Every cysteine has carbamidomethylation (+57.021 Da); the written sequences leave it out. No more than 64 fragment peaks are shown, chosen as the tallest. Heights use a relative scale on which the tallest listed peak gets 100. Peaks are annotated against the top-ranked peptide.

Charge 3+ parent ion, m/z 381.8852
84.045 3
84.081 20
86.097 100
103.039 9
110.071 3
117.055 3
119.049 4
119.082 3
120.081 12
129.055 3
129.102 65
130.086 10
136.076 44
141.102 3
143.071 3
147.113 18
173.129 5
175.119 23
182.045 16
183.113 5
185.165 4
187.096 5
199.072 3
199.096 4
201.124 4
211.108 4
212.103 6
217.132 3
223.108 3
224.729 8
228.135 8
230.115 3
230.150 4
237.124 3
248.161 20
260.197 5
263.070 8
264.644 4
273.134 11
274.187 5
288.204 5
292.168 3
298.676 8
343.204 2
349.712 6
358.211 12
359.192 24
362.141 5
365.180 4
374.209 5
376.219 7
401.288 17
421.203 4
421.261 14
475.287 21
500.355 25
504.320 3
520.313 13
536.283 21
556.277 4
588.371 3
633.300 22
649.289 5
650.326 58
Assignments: 147.113 -> y1 +K, 248.161 -> y2 +T, 376.219 -> y3 +Q, 475.287 -> y4 +V, 588.371 -> y5 +L, 292.168 -> b2 +YK, 556.277 -> b4 +TY, 129.102 -> y1-H2O, 130.086 -> y1-NH3, 230.150 -> y2-H2O, 358.211 -> y3-H2O, 359.192 -> y3-NH3, 84.045 -> immonium Q-NH3, 84.081 -> immonium K-NH3, 86.097 -> immonium L/I, 136.076 -> immonium Y
Candidate peptides: {"YKTYLVQTK": "secure, 99%"}
Precursor mass error: +0.2 ppm
Backbone bonds with an ion: 6 of 8
Observed mass: 1142.634 Da

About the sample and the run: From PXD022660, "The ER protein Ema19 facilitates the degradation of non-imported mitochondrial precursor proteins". Species listed for the study: Chlamydomonas reinhardtii and Saccharomyces cerevisiae. Sample conditions: material: cell lysate; medium: full medium with 2% glucose; extract: GFP-Trap co-immunoprecipitation, on-bead tryptic digest. Digest: trypsin. The data come from Q Exactive HF. The peak lists were processed by MaxQuant, which moves fragments of known charge to their 1+ m/z.